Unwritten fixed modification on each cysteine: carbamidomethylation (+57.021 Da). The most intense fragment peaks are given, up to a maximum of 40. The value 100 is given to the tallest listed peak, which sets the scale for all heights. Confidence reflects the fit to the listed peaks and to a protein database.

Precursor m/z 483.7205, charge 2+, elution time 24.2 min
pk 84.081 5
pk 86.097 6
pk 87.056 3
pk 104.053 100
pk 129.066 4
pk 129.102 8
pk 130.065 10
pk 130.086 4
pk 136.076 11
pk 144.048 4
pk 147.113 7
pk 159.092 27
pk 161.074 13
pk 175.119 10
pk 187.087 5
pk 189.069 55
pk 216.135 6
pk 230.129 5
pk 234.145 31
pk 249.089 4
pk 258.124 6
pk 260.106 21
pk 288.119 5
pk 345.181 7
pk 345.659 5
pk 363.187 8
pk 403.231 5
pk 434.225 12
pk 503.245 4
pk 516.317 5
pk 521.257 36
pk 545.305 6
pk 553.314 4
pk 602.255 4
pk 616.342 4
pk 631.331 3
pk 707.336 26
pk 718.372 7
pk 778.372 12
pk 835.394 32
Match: MGAWSAESK [confident, 99%]
Mods: none | Elemental formula: C41H63N11O14S | Theoretical neutral mass: 965.4277 Da | Precursor mass error: -1.3 ppm | From protein: Isocitrate dehydrogenase [NADP] (icd, Q0RKL6) | Position in protein: 162-170 | Species: Frankia alni | Precursor neutral mass: 965.426 Da
Marked peaks:
pk 84.081 5 [immonium K-17]
pk 86.097 6 [unassigned]
pk 87.056 3 [unassigned]
pk 104.053 100 [immonium M]
pk 129.066 4 [GA internal]
pk 129.102 8 [y1-18]
pk 130.065 10 [unassigned]
pk 130.086 4 [y1-17]
pk 136.076 11 [unassigned]
pk 144.048 4 [unassigned]
pk 147.113 7 [y1]
pk 159.092 27 [immonium W]
pk 161.074 13 [a2]
pk 175.119 10 [unassigned]
pk 187.087 5 [unassigned]
pk 189.069 55 [b2]
pk 216.135 6 [y2-18]
pk 230.129 5 [AW-28 internal]
pk 234.145 31 [y2]
pk 249.089 4 [unassigned]
pk 258.124 6 [AW internal]
pk 260.106 21 [b3]
pk 288.119 5 [SAE internal]
pk 345.181 7 [y3-18]
pk 345.659 5 [y6-17^2]
pk 363.187 8 [y3]
pk 403.231 5 [unassigned]
pk 434.225 12 [y4]
pk 503.245 4 [y5-18]
pk 516.317 5 [unassigned]
pk 521.257 36 [y5]
pk 545.305 6 [unassigned]
pk 553.314 4 [unassigned]
pk 602.255 4 [unassigned]
pk 616.342 4 [unassigned]
pk 631.331 3 [unassigned]
pk 707.336 26 [y6]
pk 718.372 7 [unassigned]
pk 778.372 12 [y7]
pk 835.394 32 [y8]

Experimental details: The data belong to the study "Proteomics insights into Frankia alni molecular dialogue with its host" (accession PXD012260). Material from Frankia alni ACN14a was analysed. Sample conditions: strain: ACN14a. Enzymatic digestion was performed using trypsin. Instrument = Q Exactive.